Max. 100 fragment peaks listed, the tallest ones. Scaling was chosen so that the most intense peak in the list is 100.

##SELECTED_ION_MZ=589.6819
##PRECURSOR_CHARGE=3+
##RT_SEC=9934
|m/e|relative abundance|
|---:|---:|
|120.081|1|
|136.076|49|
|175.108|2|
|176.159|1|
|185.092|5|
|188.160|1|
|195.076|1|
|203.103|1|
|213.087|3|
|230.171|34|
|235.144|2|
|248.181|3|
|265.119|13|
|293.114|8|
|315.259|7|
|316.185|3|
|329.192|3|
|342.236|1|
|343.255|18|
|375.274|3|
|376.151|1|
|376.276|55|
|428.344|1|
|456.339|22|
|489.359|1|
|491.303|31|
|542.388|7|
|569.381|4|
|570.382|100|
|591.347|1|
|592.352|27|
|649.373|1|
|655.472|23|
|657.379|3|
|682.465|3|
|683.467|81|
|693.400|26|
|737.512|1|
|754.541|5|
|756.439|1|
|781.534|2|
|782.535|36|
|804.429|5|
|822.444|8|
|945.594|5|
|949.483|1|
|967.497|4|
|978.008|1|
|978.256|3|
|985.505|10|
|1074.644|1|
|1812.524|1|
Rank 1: (+229.16)-LLNLVYETTDK(+229.16)
Certainty: 0.99
Mods: a TMT 6/10/11-plex tag on the N-terminus and a TMT 6/10/11-plex tag on K11
Formula: C75[13C]8H137N15[15N]2O24
Bonds covered: 10 of 10
Source protein: Anterior gradient protein 2 homolog (AGR2, O95994)
Observed mass: 1766.024 Da
Peptide ends: one end was not made by the enzyme
Residues the ladder does not order: none
Annotation: 570.382 b3, 683.467 b4, 376.276 y1, 136.076 immonium Y, 782.535 b5, 230.171 cleaved tag, 491.303 y2, 592.352 y3, 693.400 y4, 655.472 a4, 456.339 b2, 343.255 b1, 265.119 internal YE-CO, 985.505 y6, 822.444 y5, 293.114 internal YE, 315.259 a1, 542.388 a3, 754.541 a5, 804.429 y5-H2O, 185.092 internal TT-H2O, 945.594 b6, 967.497 y6-H2O, 175.108 internal TT-CO, 1074.644 b7, 428.344 a2, 203.103 internal TT

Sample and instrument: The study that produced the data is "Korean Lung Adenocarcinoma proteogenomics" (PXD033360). organism=Homo sapiens. Conditions of this sample: material: lung tissue; clinical group: never-smoker lung adenocarcinoma without EGFR or ALK alteration; extract: tryptic peptides, high-pH reversed-phase fraction, global proteome; fraction: 5. Digestion protease: trypsin. Instrument: Q Exactive, HCD.